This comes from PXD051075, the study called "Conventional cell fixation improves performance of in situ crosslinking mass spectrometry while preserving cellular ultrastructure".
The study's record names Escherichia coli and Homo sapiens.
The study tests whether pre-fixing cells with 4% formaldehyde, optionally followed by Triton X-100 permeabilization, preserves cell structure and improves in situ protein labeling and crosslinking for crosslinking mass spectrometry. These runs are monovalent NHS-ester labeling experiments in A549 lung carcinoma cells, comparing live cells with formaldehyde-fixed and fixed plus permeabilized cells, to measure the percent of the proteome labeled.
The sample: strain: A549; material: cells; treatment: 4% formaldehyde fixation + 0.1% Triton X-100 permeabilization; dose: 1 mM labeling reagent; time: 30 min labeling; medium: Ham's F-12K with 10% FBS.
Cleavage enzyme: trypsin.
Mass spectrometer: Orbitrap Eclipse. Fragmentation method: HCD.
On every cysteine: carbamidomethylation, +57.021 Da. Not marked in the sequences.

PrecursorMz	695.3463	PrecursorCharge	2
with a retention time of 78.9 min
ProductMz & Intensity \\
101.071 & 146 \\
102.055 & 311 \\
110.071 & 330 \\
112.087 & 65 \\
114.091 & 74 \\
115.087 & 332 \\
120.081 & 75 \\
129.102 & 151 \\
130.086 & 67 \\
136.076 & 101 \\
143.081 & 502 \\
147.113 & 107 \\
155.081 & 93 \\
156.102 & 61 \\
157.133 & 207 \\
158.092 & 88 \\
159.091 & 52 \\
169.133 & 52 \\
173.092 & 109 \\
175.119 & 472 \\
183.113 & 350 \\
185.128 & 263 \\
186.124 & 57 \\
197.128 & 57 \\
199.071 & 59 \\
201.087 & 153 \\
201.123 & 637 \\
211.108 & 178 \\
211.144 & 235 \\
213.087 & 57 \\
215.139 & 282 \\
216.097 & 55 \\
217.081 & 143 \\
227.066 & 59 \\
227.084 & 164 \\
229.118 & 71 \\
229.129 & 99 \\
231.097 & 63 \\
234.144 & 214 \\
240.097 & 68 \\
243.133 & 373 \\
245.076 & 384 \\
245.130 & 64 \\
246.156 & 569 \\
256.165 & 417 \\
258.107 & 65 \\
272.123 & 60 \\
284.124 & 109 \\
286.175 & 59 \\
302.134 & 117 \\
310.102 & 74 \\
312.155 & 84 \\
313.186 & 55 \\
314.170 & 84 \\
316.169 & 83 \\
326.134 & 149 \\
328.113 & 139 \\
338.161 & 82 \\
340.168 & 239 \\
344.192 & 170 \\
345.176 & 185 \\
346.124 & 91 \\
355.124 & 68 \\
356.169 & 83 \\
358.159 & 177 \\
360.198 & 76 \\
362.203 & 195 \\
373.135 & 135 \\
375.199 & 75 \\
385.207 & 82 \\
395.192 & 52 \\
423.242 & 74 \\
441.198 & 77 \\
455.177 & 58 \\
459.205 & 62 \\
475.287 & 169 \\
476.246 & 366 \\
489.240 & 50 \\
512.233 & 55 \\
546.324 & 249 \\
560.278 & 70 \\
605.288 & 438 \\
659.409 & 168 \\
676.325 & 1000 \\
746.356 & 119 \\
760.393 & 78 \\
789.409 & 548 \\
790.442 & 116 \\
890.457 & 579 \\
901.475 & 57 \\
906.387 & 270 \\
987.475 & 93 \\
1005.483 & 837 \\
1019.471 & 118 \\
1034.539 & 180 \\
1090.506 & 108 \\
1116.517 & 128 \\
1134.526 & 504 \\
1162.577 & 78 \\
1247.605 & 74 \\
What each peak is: y1 +R = 175.119; y2 +A = 246.156; y3 +E = 375.199; y4 +T = 476.246; y5 +E = 605.288; y6 +A = 676.325; y7 +L = 789.409; y8 +T = 890.457; y9 +D = 1005.483; y10 +E = 1134.526; y11 +L = 1247.605; b2 +AA = 143.081; b3 +L = 256.165; b4 +E = 385.207; y1-NH3 = 158.092; y2-NH3 = 229.129; y9-H2O = 987.475; y10-H2O = 1116.517; a2 = 115.087; internal-AL-CO = 157.133; internal-AE-CO = 173.092; internal-AL = 185.128; internal-TL-H2O = 197.128; internal-DT-H2O = 199.071; internal-AE = 201.087; internal-ET-H2O = 213.087; internal-TL = 215.139; internal-DT = 217.081; internal-ED-H2O = 227.066; internal-ET = 231.097; internal-LE = 243.133; internal-ED = 245.076; internal-AET-H2O = 284.124; internal-TLA = 286.175; internal-AET = 302.134; internal-ALE = 314.170; internal-EDT-H2O = 328.113; internal-EDT = 346.124; internal-LED = 358.159; internal-LEDT = 459.205; immonium E = 102.055; immonium R-NH3 = 112.087
Plausible peptides:
* AALEDTLAETEAR 99%
Formula: C57H96N16O24
Calculated monoisotopic mass: 1388.6783 Da
Precursor error: -0.2 ppm
Bond coverage: 11 of 12
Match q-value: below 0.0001
Taxon: Homo sapiens
Observed mass: 1388.678 Da
Order taken from the database: none